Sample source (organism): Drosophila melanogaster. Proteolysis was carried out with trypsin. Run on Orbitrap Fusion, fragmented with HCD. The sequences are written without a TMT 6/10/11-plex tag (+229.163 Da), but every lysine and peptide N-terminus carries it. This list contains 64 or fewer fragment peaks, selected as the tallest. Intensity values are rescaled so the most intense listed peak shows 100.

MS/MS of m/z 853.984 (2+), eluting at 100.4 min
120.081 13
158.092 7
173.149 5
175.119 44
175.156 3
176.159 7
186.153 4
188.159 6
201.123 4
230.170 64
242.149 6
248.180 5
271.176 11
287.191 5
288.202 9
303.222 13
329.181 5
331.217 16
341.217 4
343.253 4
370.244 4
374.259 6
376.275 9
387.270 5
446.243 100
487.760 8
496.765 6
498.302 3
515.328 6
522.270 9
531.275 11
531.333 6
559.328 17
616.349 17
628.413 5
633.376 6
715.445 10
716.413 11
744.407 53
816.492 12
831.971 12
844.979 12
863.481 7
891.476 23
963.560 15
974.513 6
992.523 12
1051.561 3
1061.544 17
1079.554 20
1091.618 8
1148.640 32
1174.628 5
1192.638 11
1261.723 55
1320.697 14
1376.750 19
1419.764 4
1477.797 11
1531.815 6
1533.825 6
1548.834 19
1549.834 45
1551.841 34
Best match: TDLGQFTSLQVLR
Reliability: high
Also possible: none close
Modified residues: only the fixed ones | Molecular formula: C73[13C]4H128N19[15N]O23 | Intensity explained: 76% | Backbone bonds with an ion: 12 of 12 | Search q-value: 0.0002 | From protein: Nucleoporin Nup37 (Nup37, Q9VBU8) | Organism: Drosophila melanogaster | Stretches of unproven order: none
Fragment annotation: {"y1": 175.119, "y2": 288.202, "y3": 387.270, "y4": 515.328, "y5": 628.413, "y6": 715.445, "y7": 816.492, "y8": 963.560, "y9": 1091.618, "y10": 1148.640, "y11": 1261.723, "y12": 1376.750, "b1": 331.217, "b2": 446.243, "b3": 559.328, "b4": 616.349, "b5": 744.407, "b6": 891.476, "b7": 992.523, "b8": 1079.554, "b9": 1192.638, "b10": 1320.697, "b11": 1419.764, "y1-NH3": 158.092, "y2-NH3": 271.176, "y3-NH3": 370.244, "y4-NH3": 498.302, "b7-H2O": 974.513, "b8-H2O": 1061.544, "b9-H2O": 1174.628, "a1": 303.222, "a3": 531.333, "a5": 716.413, "a6": 863.481, "a8": 1051.561, "parent-H2O++": 844.979, "internal-SL": 201.123, "internal-LQ": 242.149, "internal-SLQ": 329.181, "internal-LQV": 341.217, "imm(F)": 120.081, "intact tag": 230.170}